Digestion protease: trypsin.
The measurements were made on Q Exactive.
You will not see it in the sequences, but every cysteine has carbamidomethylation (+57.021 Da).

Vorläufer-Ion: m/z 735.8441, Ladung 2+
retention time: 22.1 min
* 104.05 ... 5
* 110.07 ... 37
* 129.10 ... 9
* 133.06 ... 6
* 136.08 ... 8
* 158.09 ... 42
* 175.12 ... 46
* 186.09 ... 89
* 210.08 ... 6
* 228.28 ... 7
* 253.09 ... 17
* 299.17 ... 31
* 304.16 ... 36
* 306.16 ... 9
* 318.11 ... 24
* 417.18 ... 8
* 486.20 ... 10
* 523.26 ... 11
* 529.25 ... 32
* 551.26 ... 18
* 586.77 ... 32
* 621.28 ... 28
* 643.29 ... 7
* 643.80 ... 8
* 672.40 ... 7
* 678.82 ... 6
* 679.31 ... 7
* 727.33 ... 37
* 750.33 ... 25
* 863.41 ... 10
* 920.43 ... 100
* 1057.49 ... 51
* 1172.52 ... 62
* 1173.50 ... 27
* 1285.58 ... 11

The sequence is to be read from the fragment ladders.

A precursor at m/z 735.8441 with charge 2+ means a neutral mass of 1469.674 Da.

Reading the y ions from the C-terminus, with water plus a proton (19.018) as the start:
y1 175.12: +156.10 = R
y2 304.16: +129.04 = E
y? 621.28: +317.12 = a gap that fits M + W (order open)
y? 750.33: +129.05 = E
y? 863.41: +113.08 = L/I
y? 920.43: +57.02 = G
y? 1057.49: +137.06 = H
y? 1172.52: +115.03 = D
From the last y ion to the intact peptide (MH+): 298.16 = a stretch that the mass alone does not identify

With a proton (1.007) as the starting point, the b ladder from the N-terminus reads:
b2 186.09: +185.08 = a gap that fits A + N, or G + Q (order open)
b3 299.17: +113.08 = L/I
b5 551.26: +252.09 = a gap that fits D + H (order open)

Sequence with mass gaps: <gap 185.08>LDHGLE<gap 317.12>ER. Leu and Ile weigh the same, so both are written L.

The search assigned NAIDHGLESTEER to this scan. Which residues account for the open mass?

185.08 = NA (calculated 185.080)
317.12 = STE (calculated 317.122)
Total: 1469.675 Da calculated, 1469.674 Da from the precursor.

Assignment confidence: 0.99
Marked peaks: immonium H at 110.07 | a2 at 158.09 | y1 at 175.12 | b2 at 186.09 | int. DH at 253.09 | b3 at 299.17 | y2 at 304.16 | a5 at 523.26 | y9(2+) at 529.25 | b5 at 551.26 | y10(2+) at 586.77 | y5 at 621.28 | y12(2+) at 678.82 | precursor-NH3(2+) at 727.33 | y6 at 750.33 | y7 at 863.41 | y8 at 920.43 | y9 at 1057.49 | y10 at 1172.52